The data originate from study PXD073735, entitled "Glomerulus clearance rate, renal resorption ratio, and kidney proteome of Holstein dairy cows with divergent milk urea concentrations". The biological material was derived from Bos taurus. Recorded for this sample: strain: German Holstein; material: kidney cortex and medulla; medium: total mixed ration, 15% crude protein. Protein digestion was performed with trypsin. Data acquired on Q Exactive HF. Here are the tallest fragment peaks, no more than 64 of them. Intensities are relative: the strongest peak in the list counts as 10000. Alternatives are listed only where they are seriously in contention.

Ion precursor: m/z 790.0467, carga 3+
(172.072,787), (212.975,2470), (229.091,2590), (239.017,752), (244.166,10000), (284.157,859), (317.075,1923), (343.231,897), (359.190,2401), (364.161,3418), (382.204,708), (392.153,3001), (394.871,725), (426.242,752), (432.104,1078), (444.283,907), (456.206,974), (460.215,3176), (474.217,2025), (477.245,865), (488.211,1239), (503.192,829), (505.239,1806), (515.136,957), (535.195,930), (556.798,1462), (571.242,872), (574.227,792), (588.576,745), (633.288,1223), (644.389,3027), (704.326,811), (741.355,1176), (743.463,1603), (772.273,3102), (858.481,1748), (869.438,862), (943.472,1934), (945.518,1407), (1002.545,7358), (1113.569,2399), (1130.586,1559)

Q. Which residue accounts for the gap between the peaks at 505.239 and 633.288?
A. Observed 128.049, residue mass 128.059, matched to glutamine (Q).

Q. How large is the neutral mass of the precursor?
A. 2367.118 Da. Working: subtract the proton mass 1.00728 from the m/z, then multiply by 3.

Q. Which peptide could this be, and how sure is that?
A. GGNYIQASSSDSAQGSDVSLTVPK
Estimated probability: 99%
Close rivals: none found

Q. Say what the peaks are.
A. 244.166 = y2, 343.231 = y3, 444.283 = y4, 644.389 = y6, 743.463 = y7, 858.481 = y8, 945.518 = y9, 1002.545 = y10, 1130.586 = y11, 229.091 = b3, 392.153 = b4, 505.239 = b5, 633.288 = b6, 704.326 = b7, 1113.569 = y11-NH3, 556.798 = y11-H2O++, 488.211 = b5-NH3, 364.161 = a4, 477.245 = a5

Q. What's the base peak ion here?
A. At m/z 244.166: y2, corresponding to the last 2 residues (PK), charge 1+.